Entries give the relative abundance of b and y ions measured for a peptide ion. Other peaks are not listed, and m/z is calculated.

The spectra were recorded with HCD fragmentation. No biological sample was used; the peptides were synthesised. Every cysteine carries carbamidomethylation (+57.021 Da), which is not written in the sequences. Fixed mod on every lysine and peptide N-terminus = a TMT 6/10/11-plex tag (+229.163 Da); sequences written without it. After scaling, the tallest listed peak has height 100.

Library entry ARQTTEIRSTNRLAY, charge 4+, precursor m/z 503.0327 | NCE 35
• 182.081  29 (y1+)
• 229.158  14 (b2++)
• 253.118  7 (y2+)
• 394.235  7 (b5++)
• 395.902  14 (b8+++)
• 458.756  93 (b6++)
• 496.609  7 (b11+++)
• 547.309  100 (y9++)
• 611.831  14 (y10++)
• 662.354  21 (y11++)
• 712.878  14 (y12++)
• 824.426  14 (y7+)

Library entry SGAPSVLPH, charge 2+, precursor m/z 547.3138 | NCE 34
• 156.077  28 (y1+)
• 253.130  100 (y2+)
• 317.202  2 (b1+)
• 366.214  2 (y3+)
• 374.224  1 (b2+)
• 445.261  16 (b3+)
• 629.346  15 (b5+)
• 728.414  51 (b6+)
• 841.498  58 (b7+)

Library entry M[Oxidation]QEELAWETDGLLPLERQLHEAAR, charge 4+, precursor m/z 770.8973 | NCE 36
• 175.119  11 (y1+)
• 246.156  1 (y2+)
• 317.193  10 (y3+)
• 377.206  5 (b1+)
• 440.577  3 (y11+++)
• 446.236  2 (y4+)
• 478.272  1 (y12+++)
• 490.773  8 (y8++)
• 505.264  8 (b2+)
• 555.294  1 (y9++)
• 583.295  4 (y5+)
• 611.836  2 (y10++)
• 634.307  12 (b3+)
• 660.363  53 (y11++)
• 696.379  2 (y6+)
• 716.905  26 (y12++)
• 763.349  64 (b4+)
• 773.447  10 (y13++)
• 801.957  100 (y14++)
• 824.437  3 (y7+)
• 859.471  45 (y15++)
• 876.433  42 (b5+)
• 909.995  88 (y16++)
• 947.471  88 (b6+)
• 974.516  59 (y17++)
• 980.538  2 (y8+)
• 1067.556  29 (y18++)
• 1103.074  11 (y19++)
• 1133.550  10 (b7+)
• 1159.616  2 (y20++)
• 1262.592  3 (b8+)
• 1319.718  1 (y11+)

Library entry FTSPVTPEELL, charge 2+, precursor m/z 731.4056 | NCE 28
• 132.102  2 (y1+)
• 245.186  10 (y2+)
• 374.229  2 (y3+)
• 377.239  1 (b1+)
• 478.286  2 (b2+)
• 565.318  8 (b3+)
• 600.324  28 (y5+)
• 701.372  5 (y6+)
• 761.440  26 (b5+)
• 862.487  100 (b6+)
• 1088.583  6 (b8+)
• 1217.625  15 (b9+)

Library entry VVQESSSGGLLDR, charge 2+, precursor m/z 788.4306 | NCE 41
• 175.119  100 (y1+)
• 290.146  8 (y2+)
• 329.239  80 (b1+)
• 403.230  5 (y3+)
• 428.307  37 (b2+)
• 516.314  3 (y4+)
• 556.366  23 (b3+)
• 573.336  4 (y5+)
• 630.357  7 (y6+)
• 685.408  20 (b4+)
• 717.389  6 (y7+)
• 772.440  9 (b5+)
• 804.421  5 (y8+)
• 859.472  4 (b6+)
• 891.453  16 (y9+)
• 946.504  2 (b7+)
• 1003.526  6 (b8+)
• 1020.496  6 (y10+)
• 1060.547  16 (b9+)
• 1148.554  6 (y11+)
• 1173.631  2 (b10+)
• 1247.623  12 (y12+)

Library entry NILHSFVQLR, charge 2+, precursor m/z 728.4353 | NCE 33
• 175.119  66 (y1+)
• 288.203  13 (y2+)
• 344.213  100 (b1+)
• 397.740  24 (b5++)
• 416.262  12 (y3+)
• 457.297  97 (b2+)
• 471.274  31 (b6++)
• 515.330  7 (y4+)
• 520.808  37 (b7++)
• 570.381  83 (b3+)
• 584.837  67 (b8++)
• 641.379  19 (b9++)
• 662.398  16 (y5+)
• 707.440  42 (b4+)
• 749.430  55 (y6+)
• 794.472  21 (b5+)
• 886.489  85 (y7+)
• 941.541  17 (b6+)
• 999.573  78 (y8+)
• 1040.609  27 (b7+)
• 1112.657  27 (y9+)
• 1168.668  18 (b8+)
• 1281.752  19 (b9+)

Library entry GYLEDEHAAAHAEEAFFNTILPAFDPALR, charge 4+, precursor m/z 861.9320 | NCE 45
• 175.119  19 (y1+)
• 287.192  3 (b1+)
• 288.203  2 (y2+)
• 359.240  1 (y3+)
• 443.743  1 (y8++)
• 450.255  6 (b2+)
• 456.293  100 (y4+)
• 475.232  9 (b11+++)
• 498.911  3 (b12+++)
• 537.259  26 (b7++)
• 541.925  8 (b13+++)
• 563.339  5 (b3+)
• 571.320  1 (y5+)
• 572.777  22 (b8++)
• 584.939  9 (b14+++)
• 608.296  30 (b9++)
• 608.618  5 (b15+++)
• 643.814  30 (b10++)
• 664.372  1 (y12++)
• 692.382  6 (b4+)
• 712.344  17 (b11++)
• 718.388  4 (y6+)
• 747.862  10 (b12++)
• 789.425  6 (y7+)
• 807.409  28 (b5+)
• 812.384  11 (b13++)
• 876.905  13 (b14++)
• 886.478  20 (y8+)
• 912.424  9 (b15++)
• 936.451  23 (b6+)
• 985.958  2 (b16++)
• 999.562  4 (y9+)
• 1073.510  9 (b7+)
• 1112.646  1 (y10+)
• 1144.547  8 (b8+)
• 1215.584  7 (b9+)
• 1286.621  7 (b10+)